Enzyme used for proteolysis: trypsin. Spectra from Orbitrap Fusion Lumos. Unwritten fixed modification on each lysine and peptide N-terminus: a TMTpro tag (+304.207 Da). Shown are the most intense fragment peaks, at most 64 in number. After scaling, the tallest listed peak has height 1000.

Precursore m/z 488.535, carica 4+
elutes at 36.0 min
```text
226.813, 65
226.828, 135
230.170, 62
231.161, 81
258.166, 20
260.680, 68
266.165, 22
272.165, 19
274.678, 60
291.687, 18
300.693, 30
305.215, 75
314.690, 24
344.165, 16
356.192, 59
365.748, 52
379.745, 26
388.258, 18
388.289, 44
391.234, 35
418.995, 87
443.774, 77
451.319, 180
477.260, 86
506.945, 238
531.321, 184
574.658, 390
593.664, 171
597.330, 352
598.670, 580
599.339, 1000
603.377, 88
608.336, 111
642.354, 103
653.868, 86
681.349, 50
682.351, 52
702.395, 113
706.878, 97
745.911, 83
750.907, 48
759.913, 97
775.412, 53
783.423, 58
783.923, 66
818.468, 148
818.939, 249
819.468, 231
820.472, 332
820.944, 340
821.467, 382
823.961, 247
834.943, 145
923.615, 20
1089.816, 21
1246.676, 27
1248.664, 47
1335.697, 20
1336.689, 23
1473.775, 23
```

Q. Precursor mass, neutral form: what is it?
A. Using (m/z − 1.00728) × 4, the mass is 1950.111 Da.

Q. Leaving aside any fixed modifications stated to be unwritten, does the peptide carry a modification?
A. No, there is none to report.

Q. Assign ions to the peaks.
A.
y1 +K	451.319
y7++	597.330
y8++ +L	653.868
y9++ +P	702.395
y10++ +S	745.911
b1++ +R	231.161
b2++ +S	274.678
b4++ +PL	379.745
b5++ +Q	443.774
b7+++ +ER	391.234
b9+++ +EE	477.260
b10++ +A	750.907
y10-NH3	1473.775
b2-NH3	531.321
b2-NH3++	266.165
b3-NH3++	314.690
b8-NH3++	642.354
b9-NH3++	706.878
tag ion	305.215

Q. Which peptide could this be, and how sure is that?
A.
* RSPLQEREEAK	0.99

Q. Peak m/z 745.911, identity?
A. Peak m/z 745.911 -> y10++: the last 10 residues (SPLQEREEAK), charge 2+.

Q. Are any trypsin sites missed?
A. Number missed: 2, directly after R1 and R7.